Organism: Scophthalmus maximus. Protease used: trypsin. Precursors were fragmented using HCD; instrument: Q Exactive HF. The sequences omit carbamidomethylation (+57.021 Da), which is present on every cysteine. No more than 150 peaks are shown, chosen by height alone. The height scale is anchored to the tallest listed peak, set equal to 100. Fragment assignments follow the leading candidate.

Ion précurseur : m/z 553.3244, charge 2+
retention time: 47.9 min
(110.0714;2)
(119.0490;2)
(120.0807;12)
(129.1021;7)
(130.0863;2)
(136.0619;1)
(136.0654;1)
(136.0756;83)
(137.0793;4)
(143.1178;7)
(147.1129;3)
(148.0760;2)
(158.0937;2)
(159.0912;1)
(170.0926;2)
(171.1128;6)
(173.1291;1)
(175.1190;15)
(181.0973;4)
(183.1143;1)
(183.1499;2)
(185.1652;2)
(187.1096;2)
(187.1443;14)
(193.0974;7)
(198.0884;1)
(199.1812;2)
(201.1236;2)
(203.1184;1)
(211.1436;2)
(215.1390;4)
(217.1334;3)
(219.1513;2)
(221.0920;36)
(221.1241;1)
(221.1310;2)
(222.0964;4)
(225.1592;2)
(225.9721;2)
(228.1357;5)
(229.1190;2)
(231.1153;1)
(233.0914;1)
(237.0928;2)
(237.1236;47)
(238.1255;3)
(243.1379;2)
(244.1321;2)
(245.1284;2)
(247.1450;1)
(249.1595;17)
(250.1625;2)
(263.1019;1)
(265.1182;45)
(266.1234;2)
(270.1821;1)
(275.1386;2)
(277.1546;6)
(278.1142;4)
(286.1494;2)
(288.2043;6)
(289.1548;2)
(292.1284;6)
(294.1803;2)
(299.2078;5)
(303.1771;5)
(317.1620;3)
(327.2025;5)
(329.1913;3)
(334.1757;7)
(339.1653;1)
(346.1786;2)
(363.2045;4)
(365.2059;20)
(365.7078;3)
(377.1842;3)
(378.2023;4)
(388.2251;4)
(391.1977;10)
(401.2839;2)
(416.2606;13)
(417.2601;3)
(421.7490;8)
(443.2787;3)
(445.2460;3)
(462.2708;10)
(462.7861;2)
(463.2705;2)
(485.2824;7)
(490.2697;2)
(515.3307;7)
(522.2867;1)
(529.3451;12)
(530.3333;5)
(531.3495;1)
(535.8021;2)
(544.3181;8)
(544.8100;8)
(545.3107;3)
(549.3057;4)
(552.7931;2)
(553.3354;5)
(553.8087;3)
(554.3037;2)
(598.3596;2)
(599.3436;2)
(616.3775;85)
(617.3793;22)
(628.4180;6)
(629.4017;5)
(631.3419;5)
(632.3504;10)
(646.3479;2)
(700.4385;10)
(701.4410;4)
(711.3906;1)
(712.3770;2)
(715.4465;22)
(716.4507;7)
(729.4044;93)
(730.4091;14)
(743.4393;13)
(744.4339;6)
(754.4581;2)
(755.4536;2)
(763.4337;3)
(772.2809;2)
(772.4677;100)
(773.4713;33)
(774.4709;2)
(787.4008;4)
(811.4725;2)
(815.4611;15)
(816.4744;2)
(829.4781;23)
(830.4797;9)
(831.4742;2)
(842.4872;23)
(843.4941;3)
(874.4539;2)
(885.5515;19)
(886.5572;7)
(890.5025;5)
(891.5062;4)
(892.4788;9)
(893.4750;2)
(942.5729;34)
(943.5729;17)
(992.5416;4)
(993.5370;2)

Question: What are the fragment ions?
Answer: 175.12 -> y1 +R, 303.18 -> y2 +Q, 416.26 -> y3 +L, 529.35 -> y4 +L, 616.38 -> y5 +S, 715.45 -> y6 +V, 772.47 -> y7 +G, 885.55 -> y8 +L, 443.28 -> y8++, 942.57 -> y9 +G, 221.09 -> b2 +YG, 334.18 -> b3 +L, 391.20 -> b4 +G, 490.27 -> b5 +V, 158.09 -> y1-NH3, 286.15 -> y2-NH3, 754.46 -> y7-H2O, 462.79 -> y9-H2O++, 193.10 -> a2, 363.20 -> a4, 462.27 -> a5, 544.32 -> precursor-H2O++, 544.81 -> precursor-NH3++, 143.12 -> internal GL-CO, 171.11 -> internal GL, 173.13 -> internal SL-CO, 183.11 -> internal SL-H2O, 187.11 -> internal VS, 201.12 -> internal SL, 228.14 -> internal GLG, 270.18 -> internal LGV, 327.20 -> internal GLGV, 136.08 -> imm(Y), 137.08 -> imm(Y) isotope, 222.10 -> b2 isotope, 417.26 -> y3 isotope, 463.27 -> a5 isotope, 545.31 -> precursor-NH3++ isotope, 617.38 -> y5 isotope, 716.45 -> y6 isotope, 773.47 -> y7 isotope, 774.47 -> y7 2nd isotope, 886.56 -> y8 isotope, 943.57 -> y9 isotope

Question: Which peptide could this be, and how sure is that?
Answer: YGLGVSLLQR (very high)